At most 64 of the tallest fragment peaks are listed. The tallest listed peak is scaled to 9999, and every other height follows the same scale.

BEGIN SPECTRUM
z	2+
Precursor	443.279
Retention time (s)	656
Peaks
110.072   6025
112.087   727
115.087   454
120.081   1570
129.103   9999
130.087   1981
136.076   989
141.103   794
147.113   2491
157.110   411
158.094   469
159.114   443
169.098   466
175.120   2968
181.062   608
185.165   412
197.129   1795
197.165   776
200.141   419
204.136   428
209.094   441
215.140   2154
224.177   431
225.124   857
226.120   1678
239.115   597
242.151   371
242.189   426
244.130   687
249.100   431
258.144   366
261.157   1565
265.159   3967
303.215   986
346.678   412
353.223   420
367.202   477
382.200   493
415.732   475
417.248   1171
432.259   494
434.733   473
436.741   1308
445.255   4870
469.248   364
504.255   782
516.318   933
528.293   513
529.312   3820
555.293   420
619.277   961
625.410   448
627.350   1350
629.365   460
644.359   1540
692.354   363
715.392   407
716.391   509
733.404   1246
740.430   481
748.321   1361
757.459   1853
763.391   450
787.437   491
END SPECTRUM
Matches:
- KLQVGVNK: 0.99
Elemental formula: C39H72N12O11
Matched intensity: 31%
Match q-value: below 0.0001
Neutral mass: 884.543 Da
Residues the ladder does not order: G5-V6
Matched peaks: 129.103 [y1-H2O] | 130.087 [y1-NH3] | 147.113 [y1] | 224.177 [b2-H2O] | 242.189 [b2] | 244.130 [y2-NH3] | 261.157 [y2] | 353.223 [b3-NH3] | 417.248 [y4] | 516.318 [y5] | 625.410 [b6] | 627.350 [y6-NH3] | 740.430 [y7-NH3] | 757.459 [y7]

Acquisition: Proteins were subjected to digestion with trypsin. The experiment used HCD for fragmentation.